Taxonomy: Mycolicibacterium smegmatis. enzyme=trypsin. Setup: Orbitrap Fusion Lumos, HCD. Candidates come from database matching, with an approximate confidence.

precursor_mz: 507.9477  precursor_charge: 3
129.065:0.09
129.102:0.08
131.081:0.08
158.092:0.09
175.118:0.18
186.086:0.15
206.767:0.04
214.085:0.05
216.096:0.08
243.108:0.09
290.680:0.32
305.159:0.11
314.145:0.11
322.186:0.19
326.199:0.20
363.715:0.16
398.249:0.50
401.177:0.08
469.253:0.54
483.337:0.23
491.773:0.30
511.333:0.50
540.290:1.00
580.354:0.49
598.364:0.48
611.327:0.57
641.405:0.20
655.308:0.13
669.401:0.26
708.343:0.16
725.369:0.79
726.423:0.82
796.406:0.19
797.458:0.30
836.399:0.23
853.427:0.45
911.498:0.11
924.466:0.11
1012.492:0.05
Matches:
1. RAGLISAGANAAFFR (prob. 0.99)
Precursor mass error: +0.0 ppm; Explained intensity: 95%; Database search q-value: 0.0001; Source protein: Phosphatidylserine decarboxylase proenzyme (psd, A0QQS6); Protein positions: 51-65; Precursor neutral mass: 1520.821 Da
Fragment ions: 129.065 is internal AG; 158.092 is y_1-NH3; 175.118 is y_1; 186.086 is internal AN; 216.096 is internal SAG; 243.108 is internal GAN; 290.680 is b_6-H2O++; 305.159 is y_2-NH3; 314.145 is internal AGAN; 322.186 is y_2; 326.199 is b_7-H2O++; 363.715 is b_8++; 398.249 is b_4; 469.253 is y_3; 483.337 is a_5; 491.773 is b_11++; 511.333 is b_5; 540.290 is y_4; 580.354 is b_6-H2O; 598.364 is b_6; 611.327 is y_5; 641.405 is a_7; 669.401 is b_7; 708.343 is y_6-NH3; 725.369 is y_6; 726.423 is b_8; 796.406 is y_7; 797.458 is b_9; 836.399 is y_8-NH3; 853.427 is y_8; 911.498 is b_10; 924.466 is y_9